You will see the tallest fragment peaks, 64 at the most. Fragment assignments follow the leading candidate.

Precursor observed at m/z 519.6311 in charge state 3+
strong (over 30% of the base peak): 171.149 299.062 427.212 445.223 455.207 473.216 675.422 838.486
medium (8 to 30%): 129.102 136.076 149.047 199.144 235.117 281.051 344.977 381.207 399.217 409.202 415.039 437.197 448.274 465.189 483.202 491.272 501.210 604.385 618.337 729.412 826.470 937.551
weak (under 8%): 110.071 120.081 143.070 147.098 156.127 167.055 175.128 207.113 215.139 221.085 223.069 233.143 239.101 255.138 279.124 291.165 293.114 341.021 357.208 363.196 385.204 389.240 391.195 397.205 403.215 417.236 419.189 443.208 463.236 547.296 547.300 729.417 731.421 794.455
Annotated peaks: 291.165 -> y3 +SGK | 729.412 -> y7 | 826.470 -> y8 +P | 547.300 -> b5 | 618.337 -> b6 +A | 731.421 -> b7 +L | 129.102 -> y1-18 | 357.208 -> b7-18^2 | 110.071 -> H immonium
Possible sequences:
#1 PQHLAALPPLVESGK: speculative

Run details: Enzyme used for proteolysis: trypsin.